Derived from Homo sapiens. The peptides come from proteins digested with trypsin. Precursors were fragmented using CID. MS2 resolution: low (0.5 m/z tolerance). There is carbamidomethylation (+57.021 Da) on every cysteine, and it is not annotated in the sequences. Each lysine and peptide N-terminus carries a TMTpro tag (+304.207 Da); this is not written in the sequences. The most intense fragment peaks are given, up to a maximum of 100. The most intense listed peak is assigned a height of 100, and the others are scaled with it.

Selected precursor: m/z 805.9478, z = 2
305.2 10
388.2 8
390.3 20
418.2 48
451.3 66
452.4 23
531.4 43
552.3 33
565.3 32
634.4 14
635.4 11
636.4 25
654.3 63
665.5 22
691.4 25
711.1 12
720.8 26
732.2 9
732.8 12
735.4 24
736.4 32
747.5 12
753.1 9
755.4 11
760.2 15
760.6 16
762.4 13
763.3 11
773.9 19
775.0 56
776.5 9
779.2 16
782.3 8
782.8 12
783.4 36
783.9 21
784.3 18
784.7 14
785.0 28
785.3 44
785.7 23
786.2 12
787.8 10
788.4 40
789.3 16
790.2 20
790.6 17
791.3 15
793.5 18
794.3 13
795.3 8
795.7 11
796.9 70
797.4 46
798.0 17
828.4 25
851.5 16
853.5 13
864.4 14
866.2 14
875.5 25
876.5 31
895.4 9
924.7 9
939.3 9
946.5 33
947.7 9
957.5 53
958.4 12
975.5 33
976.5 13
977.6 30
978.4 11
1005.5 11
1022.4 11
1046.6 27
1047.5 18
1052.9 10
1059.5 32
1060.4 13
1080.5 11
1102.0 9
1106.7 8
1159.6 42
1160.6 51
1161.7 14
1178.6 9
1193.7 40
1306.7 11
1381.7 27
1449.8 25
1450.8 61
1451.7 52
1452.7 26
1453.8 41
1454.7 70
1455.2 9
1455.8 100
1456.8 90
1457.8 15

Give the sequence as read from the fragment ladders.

Precursor m/z = 805.9478, charge = 2+, neutral mass = 1609.881 Da.

y ladder (C-terminus first), start = water + proton (19.018):
y1 451.3: +432.3 = K(+304.21)
y2 552.3: +101.0 = T
y3 665.5: +113.2 = L/I
y4 828.4: +162.9 = Y
y5 957.5: +129.1 = E
y7 1159.6: +202.1 = perhaps A + M, or D + S, or T + T (order unknown)
Mass difference, last y ion to MH+: 451.3 = F with the terminal +304.21

From a start of one proton (1.007), the b ions read from the N-terminal end:
b 654.3: +653.3 = perhaps W + Y, after taking off the terminal +304.21 (order unknown)
b 783.4: +129.1 = E
b 946.5: +163.1 = Y
b 1059.5: +113.0 = L/I
b 1160.6: +101.1 = T
From: last b ion; to: whole peptide (MH+ - H2O); difference: 432.3 = K(+304.21)

These singly charged ions give only part of the sequence: F[gap 202.1]EYLTK. I and L are not distinguished.

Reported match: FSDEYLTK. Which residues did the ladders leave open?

SD weighs 202.059, for the gap of 202.1.
The whole peptide comes to 1609.885 Da, against 1609.881 measured.

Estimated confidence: 99%
Marked peaks: 451.3 is y1, 552.3 is y2, 665.5 is y3, 828.4 is y4, 957.5 is y5, 1159.6 is y7, 654.3 is b3, 783.4 is b4, 946.5 is b5, 1059.5 is b6, 1160.6 is b7, 636.4 is b3-18, 796.9 is prec-18^2, 958.4 is y5 iso1, 1060.4 is b6 iso1, 1161.7 is b7 iso1